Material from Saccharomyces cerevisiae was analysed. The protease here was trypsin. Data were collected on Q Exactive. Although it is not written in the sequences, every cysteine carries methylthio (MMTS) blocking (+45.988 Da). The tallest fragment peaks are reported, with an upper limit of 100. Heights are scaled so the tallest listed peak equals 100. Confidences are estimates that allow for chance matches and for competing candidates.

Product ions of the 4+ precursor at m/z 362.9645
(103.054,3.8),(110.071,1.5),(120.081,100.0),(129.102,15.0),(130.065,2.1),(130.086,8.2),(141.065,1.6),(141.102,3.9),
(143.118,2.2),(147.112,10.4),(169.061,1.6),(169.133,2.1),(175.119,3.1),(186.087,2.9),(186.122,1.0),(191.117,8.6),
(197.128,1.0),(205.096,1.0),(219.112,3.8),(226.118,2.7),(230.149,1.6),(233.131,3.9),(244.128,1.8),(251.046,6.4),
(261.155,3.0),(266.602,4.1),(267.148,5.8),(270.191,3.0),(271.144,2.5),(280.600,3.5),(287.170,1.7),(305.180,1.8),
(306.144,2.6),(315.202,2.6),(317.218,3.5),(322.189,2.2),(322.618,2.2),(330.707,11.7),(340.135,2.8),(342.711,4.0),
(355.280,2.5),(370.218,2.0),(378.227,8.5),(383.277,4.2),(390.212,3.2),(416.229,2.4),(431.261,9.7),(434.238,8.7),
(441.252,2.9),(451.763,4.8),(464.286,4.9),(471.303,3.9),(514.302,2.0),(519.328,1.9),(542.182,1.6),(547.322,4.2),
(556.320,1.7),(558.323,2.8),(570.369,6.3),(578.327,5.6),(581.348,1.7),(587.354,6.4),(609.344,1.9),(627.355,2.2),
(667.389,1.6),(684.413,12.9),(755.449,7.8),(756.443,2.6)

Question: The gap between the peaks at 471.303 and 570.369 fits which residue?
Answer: The spacing comes out at 99.066. That corresponds to valine (V), residue mass 99.068.

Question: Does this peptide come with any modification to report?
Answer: No reportable modification.

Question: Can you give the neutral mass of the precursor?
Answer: The neutral mass is 1447.829 Da, from (m/z − 1.00728) × 4.

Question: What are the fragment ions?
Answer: y1 +K at 147.112 | y3 +PA at 315.202 | y4 +R at 471.303 | y5 +V at 570.369 | y6 +N at 684.413 | y6^2 at 342.711 | y7 +A at 755.449 | y7^2 at 378.227 | y8^2 +F at 451.763 | b2 +KT at 230.149 | b4 +FG at 434.238 | b5 +L at 547.322 | y1-H2O at 129.102 | y1-NH3 at 130.086 | y6-NH3 at 667.389 | b4-H2O at 416.229 | a5 at 519.328 | internal-AN at 186.087 | internal-FA-CO at 191.117 | internal-FG at 205.096 | internal-FA at 219.112 | internal-TFG at 306.144 | internal-NVR at 370.218 | internal-ANVR at 441.252 | Imm-F at 120.081

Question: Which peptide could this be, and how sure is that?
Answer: KTFGLFANVRPAK (confidence 0.99)

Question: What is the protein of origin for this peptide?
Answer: Isocitrate dehydrogenase [NAD] subunit 2, mitochondrial (IDH2, P28241), residues 120 to 132.

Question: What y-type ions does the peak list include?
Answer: y1, y3, y4, y5, y6, y7 and y8.

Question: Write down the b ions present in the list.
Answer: b2, b4 and b5.

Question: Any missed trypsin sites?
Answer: missed=1; after K1.